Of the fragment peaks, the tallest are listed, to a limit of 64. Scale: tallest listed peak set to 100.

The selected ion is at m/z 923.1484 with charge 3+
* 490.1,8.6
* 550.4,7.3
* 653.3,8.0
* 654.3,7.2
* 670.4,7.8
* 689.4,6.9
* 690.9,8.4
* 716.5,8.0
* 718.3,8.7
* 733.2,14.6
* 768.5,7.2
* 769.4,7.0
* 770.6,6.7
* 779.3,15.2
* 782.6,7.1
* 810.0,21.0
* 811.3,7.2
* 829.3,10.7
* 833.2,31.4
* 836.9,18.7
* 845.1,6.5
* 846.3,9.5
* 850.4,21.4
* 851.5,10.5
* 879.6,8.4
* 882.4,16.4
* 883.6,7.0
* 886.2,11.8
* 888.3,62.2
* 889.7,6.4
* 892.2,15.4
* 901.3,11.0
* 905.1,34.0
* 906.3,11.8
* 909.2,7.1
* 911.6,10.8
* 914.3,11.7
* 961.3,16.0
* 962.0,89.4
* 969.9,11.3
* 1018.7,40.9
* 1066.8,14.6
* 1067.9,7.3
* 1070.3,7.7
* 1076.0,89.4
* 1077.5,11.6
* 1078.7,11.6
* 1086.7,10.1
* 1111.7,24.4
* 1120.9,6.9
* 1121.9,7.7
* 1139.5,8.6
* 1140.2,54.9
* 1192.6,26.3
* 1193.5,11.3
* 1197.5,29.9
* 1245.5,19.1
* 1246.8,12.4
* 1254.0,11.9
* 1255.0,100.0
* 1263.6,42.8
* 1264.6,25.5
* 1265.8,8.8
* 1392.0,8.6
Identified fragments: 670.4 y6, 911.6 y8 +KL, 1121.9 y10 +PL, 1192.6 y11 +A, 833.2 y15^2+, 962.0 y18^2+ +SGI, 1018.7 y19^2+ +L, 1076.0 y20^2+ +D, 1111.7 y21^2+ +A, 1140.2 y22^2+ +G, 1197.5 y23^2+ +N, 1254.0 y24^2+ +N, 653.3 y6-NH3, 1193.5 y11 isotope
Candidates:
- IFNNGADLSGITEENAPLKLSQ[Deamidated]AVHK (doubtful, 35%)

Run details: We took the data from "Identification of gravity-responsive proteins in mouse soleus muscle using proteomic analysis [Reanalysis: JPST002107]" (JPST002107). The biological source of the sample is Mus musculus. Experimental condition: strain: C57BL/6J; material: soleus muscle; treatment: spaceflight. enzyme=trypsin. Acquired on LTQ Orbitrap Elite. The fragment scans are low resolution (about ±0.5 m/z).